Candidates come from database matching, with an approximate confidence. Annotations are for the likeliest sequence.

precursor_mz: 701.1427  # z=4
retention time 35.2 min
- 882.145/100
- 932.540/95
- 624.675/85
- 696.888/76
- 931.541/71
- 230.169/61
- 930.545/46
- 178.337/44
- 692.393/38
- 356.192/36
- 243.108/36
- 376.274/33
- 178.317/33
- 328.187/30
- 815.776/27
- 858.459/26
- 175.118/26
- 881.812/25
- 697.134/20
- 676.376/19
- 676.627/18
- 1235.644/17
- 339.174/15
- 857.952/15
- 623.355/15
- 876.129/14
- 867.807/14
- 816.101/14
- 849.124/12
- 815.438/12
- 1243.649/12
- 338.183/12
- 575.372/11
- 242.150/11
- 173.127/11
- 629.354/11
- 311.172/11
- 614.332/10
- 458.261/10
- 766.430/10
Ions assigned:
376.274  y1
696.888  y7++
624.675  y10+++
629.354  y14++++
867.807  y15+++
676.376  y16++++
458.261  b5
930.545  b7
173.127  a2
230.169  whole tag
676.627  y16++++ isotope
Peptide candidates:
1. VTSLGK[+229.1629]DWHRPC[+57.0215]LK[+229.1629]C[+57.0215]EK[+229.1629] (65%)

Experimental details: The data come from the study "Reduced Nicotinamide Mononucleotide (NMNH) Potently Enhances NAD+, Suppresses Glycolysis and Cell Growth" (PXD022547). Organism(s): Homo sapiens. Recorded for this sample: material: cultured cells. Protein cleavage by trypsin. Data were collected with HCD fragmentation on Orbitrap Fusion Lumos.